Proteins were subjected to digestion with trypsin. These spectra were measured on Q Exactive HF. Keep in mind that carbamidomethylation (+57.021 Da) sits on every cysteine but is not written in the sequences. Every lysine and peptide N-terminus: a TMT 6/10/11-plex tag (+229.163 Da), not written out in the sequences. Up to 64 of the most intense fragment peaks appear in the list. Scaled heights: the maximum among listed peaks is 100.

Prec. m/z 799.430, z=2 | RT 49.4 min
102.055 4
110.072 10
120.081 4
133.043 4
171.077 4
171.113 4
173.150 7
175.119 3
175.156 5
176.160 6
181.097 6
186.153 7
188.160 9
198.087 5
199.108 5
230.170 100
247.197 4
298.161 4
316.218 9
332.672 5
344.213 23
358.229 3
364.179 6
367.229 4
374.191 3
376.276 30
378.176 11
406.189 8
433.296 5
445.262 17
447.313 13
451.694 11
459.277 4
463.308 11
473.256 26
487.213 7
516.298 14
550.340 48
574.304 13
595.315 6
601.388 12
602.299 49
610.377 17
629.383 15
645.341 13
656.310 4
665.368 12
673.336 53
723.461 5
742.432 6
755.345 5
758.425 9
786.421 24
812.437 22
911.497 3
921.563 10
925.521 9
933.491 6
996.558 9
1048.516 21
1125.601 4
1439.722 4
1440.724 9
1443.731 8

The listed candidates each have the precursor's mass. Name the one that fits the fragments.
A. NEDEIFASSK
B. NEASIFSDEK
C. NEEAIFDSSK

NEEAIFDSSK, labeled C.

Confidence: high, 99%
Peak labels: 376.276 is y1 +K; 463.308 is y2 +S; 550.340 is y3 +S; 665.368 is y4 +D; 812.437 is y5 +F; 925.521 is y6 +I; 996.558 is y7 +A; 1125.601 is y8 +E; 344.213 is b1 +N; 473.256 is b2 +E; 602.299 is b3 +E; 673.336 is b4 +A; 786.421 is b5 +I; 933.491 is b6 +F; 1048.516 is b7 +D; 656.310 is b4-NH3; 316.218 is a1; 445.262 is a2; 574.304 is a3; 645.341 is a4; 758.425 is a5; 102.055 is immonium E; 120.081 is immonium F; 230.170 is whole tag